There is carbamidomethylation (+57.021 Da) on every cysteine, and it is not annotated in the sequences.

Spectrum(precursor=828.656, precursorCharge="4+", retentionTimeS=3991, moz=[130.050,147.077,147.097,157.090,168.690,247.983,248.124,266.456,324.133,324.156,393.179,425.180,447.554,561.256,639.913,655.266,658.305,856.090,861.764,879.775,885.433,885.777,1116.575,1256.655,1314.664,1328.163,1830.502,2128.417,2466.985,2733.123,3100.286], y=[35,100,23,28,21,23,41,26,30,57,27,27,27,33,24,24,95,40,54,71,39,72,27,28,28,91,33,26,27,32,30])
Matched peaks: 147.077 y1 +Q, 248.124 y2 +T, 561.256 y5 +PES, 658.305 y6 +P, 1314.664 y14, 324.133 b3 +DAH, 425.180 b4 +T, 655.266 b6 +TE, 861.764 b25^3, 885.433 b26^3 +A, 130.050 y1-NH3, 324.156 PPE internal
Candidate: DAHTTEYMPASSSRPLPRAALAASTAPPESTQ, fairly high, 90%
Molecular formula: C140H223N41O50S | Monoisotopic mass: 3310.5888 Da | Cleavages seen: 9 of 31 | Order not shown by the fragments: D1-H3, T5-E6, Y7-R18, A19-T25, P28-S30

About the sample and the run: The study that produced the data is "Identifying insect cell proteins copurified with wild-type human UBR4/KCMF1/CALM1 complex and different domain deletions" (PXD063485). The sample was prepared from Trichoplusia ni. Conditions of this sample: strain: High Five cells; material: purified recombinant human UBR4/KCMF1/CALM1 complex with copurified insect proteins; extract: HisTrap affinity and size-exclusion purification. The protease here was Asp-N. Peptides were fragmented with HCD and the spectra were recorded on Orbitrap Exploris 480.